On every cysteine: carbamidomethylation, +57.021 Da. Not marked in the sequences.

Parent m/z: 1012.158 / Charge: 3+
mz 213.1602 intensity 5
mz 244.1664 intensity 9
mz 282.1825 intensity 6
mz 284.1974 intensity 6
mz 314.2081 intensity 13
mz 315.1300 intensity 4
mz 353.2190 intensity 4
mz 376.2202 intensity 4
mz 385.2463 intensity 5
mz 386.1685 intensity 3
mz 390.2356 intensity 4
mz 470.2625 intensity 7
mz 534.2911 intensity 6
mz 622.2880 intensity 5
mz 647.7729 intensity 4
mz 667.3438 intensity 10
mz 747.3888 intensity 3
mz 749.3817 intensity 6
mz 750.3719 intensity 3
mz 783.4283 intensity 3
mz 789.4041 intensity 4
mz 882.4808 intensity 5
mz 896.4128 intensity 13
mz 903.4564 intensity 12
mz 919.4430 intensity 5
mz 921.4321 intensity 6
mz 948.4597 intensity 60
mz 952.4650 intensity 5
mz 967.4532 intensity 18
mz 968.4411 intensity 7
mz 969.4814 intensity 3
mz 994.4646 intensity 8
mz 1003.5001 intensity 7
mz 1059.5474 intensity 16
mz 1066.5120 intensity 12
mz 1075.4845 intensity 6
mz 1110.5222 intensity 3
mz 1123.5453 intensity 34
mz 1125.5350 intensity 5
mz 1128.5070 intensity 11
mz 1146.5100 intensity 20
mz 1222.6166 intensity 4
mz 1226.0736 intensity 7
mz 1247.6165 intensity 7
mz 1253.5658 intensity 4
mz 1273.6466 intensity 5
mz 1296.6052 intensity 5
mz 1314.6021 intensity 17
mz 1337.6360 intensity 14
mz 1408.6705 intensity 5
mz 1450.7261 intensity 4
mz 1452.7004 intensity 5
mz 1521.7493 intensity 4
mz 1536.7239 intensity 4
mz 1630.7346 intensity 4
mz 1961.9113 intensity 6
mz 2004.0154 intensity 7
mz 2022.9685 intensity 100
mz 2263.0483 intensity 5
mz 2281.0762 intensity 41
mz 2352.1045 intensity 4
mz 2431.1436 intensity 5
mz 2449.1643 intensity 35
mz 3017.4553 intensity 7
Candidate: LVAMTGDGTNDAPALAQADVGVAM[Oxidation]NTGTSAAK, probability 0.98
Modifications: oxidation on M24 | Formula: C124H208N36O48S2 | Monoisotopic mass: 3033.4383 Da | Matched intensity: 36% | Bond coverage: 16 of 31 | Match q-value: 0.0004 | Observed mass: 3033.452 Da | Stretches of unproven order: L1-V2, M4-D11, P13-A14, L15-A16, N25-T26, G27-T28, S29-K32
Peak assignments:
376.2202  y4
534.2911  y6
749.3817  y8
896.4128  y9
967.4532  y10
1066.5120  y11
1123.5453  y12
1222.6166  y13
1337.6360  y14
1408.6705  y15
1536.7239  y16
213.1602  b2
284.1974  b3
1075.4845  b11
1146.5100  b12
1314.6021  b14
903.4564  y10-CH4SO
1059.5474  y12-CH4SO
1273.6466  y14-CH4SO
1128.5070  b12-H2O
1296.6052  b14-H2O
282.1825  int PAL
315.1300  int QAD
353.2190  int APAL
386.1685  int AQAD

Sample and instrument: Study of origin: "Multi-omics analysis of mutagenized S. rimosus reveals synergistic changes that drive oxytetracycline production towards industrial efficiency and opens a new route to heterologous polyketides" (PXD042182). The analysed material came from Streptomyces rimosus subsp. rimosus. The sample: material: cells. Digest: trypsin. Instrument of acquisition: Q Exactive HF. Fragment peaks have been charge-reduced to 1+ wherever their charge could be determined.